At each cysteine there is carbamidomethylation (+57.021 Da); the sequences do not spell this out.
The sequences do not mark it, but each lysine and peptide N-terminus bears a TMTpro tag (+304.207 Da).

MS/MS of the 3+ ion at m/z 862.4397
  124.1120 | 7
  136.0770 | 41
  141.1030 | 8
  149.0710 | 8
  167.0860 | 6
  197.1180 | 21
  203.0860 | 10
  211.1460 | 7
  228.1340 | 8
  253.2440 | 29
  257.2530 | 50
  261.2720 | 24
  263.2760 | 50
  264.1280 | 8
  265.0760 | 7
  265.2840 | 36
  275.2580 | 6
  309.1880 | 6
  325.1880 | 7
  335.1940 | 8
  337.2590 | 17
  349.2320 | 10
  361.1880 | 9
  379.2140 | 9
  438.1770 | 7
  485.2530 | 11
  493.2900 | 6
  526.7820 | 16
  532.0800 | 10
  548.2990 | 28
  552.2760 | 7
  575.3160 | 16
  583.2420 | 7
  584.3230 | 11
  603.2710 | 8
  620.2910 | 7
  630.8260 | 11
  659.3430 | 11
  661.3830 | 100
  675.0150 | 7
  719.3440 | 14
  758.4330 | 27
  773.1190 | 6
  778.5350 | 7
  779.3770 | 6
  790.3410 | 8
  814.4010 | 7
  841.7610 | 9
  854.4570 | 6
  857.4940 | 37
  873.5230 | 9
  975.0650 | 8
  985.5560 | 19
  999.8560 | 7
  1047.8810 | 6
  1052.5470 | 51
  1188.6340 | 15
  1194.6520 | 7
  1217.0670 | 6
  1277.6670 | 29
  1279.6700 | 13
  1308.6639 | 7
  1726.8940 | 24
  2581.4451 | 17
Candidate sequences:
- AGDIPVQYCPQPTNGVVYFR - very strong, 99%
Mods: only the fixed ones | Chemical formula: C111[13C]7H178N28[15N]2O33S | Intensity explained: 43% | Backbone bonds with an ion: 11 of 19
Peaks accounted for:
136.0770 → immonium Y
211.1460 → int IP
228.1340 → int VQ
325.1880 → int PVQ
485.2530 → y3
526.7820 → y9^2+
548.2990 → b3
584.3230 → y4
630.8260 → y11-17^2+
661.3830 → b4
719.3440 → y12^2+
758.4330 → b5
854.4570 → y7
857.4940 → b6
985.5560 → b7
1052.5470 → y9
1277.6670 → y11
1308.6639 → b9

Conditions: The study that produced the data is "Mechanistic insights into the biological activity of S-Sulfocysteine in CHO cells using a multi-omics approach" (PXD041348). The sample originates from Cricetulus griseus. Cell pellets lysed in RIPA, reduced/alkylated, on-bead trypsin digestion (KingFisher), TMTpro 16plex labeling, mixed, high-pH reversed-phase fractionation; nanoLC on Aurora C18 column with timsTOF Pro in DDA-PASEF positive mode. Sample details: run type: fraction series; strain: CHO-K1 GS; material: cells; extract: tryptic peptides, high pH reversed-phase fraction; fraction: fraction 3. Proteolysis was carried out with trypsin. The instrument in this experiment was timsTOF Pro.